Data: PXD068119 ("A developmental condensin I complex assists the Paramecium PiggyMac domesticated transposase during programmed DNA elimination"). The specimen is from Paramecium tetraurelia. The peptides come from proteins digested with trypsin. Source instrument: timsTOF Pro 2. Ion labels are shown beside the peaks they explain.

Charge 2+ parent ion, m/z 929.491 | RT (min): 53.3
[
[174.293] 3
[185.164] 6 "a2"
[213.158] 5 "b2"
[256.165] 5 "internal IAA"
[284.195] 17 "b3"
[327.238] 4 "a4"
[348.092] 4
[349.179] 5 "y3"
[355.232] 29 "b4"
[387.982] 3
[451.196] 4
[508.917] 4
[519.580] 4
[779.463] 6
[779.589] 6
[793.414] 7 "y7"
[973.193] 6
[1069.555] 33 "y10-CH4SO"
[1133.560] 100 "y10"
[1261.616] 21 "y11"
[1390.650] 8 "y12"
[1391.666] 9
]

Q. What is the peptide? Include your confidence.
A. VIAAIEQPQDVM(ox)VVSSR
Match confidence: 99%

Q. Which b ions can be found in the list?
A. b2, b3 and b4.

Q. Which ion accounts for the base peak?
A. At m/z 1133.560 the ion is y10, which denotes the last 10 residues (PQDVMVVSSR), charge 1+.

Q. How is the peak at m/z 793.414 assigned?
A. m/z 793.414 = y7; the last 7 residues (VMVVSSR), charge 1+.

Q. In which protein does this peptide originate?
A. Small ribosomal subunit protein uS2 (GSPATT00003885001, A0ECJ9), residues 89 to 105 (other genes whose proteins hold it: 1).